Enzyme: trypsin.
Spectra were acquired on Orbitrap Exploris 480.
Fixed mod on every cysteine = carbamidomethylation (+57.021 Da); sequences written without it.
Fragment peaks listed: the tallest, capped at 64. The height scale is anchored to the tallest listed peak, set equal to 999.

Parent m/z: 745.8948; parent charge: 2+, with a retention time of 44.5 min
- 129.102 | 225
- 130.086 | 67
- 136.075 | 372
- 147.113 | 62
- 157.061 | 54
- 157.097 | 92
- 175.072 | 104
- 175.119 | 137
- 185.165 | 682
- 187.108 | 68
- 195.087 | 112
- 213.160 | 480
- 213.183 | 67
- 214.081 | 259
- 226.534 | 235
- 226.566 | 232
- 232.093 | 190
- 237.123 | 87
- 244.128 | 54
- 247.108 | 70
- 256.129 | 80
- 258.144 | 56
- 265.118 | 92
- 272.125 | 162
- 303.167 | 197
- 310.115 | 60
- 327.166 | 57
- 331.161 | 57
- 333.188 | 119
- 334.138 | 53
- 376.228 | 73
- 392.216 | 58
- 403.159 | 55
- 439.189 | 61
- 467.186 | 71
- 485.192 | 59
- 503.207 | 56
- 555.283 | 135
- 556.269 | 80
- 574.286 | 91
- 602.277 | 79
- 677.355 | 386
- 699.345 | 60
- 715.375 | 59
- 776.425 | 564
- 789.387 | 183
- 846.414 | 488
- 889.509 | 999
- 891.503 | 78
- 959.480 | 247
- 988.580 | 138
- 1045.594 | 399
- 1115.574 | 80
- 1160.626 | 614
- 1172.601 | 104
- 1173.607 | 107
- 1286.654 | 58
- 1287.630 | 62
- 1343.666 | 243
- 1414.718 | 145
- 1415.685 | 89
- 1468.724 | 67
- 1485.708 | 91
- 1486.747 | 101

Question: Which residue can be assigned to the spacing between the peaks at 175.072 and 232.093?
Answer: The step is 57.021; glycine (G) has residue mass 57.021 and matches it.

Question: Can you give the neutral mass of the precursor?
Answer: 1489.775 Da, which is the difference m/z − 1.00728 multiplied by 2.

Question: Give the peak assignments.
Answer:
* 175.119 = y1 +R
* 677.355 = y6
* 776.425 = y7 +V
* 889.509 = y8 +I
* 988.580 = y9 +V
* 1045.594 = y10 +G
* 1160.626 = y11 +D
* 175.072 = b2 +SS
* 232.093 = b3 +G
* 331.161 = b4 +V
* 503.207 = b6 +DG
* 602.277 = b7 +V
* 157.061 = b2-H2O
* 214.081 = b3-H2O
* 485.192 = b6-H2O
* 303.167 = a4
* 574.286 = a7
* 244.128 = SGV internal
* 272.125 = GVD internal

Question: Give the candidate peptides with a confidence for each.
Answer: {"SSGVDGVIVSNTTVR": 0.99}
Probably mixed in: VIYTSSVAAGNGGVIGPHYASSK, charge 3, m/z 745.72; its peaks: y1 147.113, b2 213.160, y4 392.216, y7 789.387, y8 846.414, y12 1172.601, y13 1286.654, y14 1343.666